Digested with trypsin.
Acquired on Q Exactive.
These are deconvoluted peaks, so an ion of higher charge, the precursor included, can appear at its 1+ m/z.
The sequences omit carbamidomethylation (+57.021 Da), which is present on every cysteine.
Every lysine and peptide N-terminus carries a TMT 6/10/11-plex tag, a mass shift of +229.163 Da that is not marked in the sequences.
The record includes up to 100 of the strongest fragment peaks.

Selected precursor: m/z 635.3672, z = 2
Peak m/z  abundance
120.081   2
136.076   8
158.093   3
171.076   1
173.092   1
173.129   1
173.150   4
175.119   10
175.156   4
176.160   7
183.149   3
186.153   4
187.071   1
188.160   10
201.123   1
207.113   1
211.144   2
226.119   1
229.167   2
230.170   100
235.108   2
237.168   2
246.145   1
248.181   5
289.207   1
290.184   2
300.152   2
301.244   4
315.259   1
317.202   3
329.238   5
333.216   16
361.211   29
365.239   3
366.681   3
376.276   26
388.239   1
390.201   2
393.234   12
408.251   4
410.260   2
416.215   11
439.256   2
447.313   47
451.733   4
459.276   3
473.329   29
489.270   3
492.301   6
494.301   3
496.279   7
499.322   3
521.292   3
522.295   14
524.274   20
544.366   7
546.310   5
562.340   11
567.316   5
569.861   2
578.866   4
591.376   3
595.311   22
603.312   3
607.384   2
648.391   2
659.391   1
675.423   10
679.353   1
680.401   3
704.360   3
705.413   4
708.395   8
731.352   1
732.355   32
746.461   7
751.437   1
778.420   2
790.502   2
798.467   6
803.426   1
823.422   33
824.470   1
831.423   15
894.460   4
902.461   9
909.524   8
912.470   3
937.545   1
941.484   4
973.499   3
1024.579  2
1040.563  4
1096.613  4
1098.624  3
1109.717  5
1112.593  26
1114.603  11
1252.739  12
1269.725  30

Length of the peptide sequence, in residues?
Residue count: 7.

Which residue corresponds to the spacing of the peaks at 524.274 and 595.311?
The residue matching the gap of 71.037 is alanine (A), residue mass 71.037.

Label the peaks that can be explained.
[(136.076, "immonium Y"), (230.170, "tag ion"), (333.216, "a1"), (361.211, "b1"), (376.276, "y1"), (447.313, "y2"), (496.279, "a2"), (524.274, "b2"), (562.340, "y3"), (567.316, "a3"), (595.311, "b3"), (675.423, "y4"), (680.401, "a4"), (708.395, "b4"), (746.461, "y5"), (823.422, "b5"), (894.460, "b6"), (909.524, "y6"), (1269.725, "parent")]

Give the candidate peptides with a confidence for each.
MYALDAK (prob. 99%)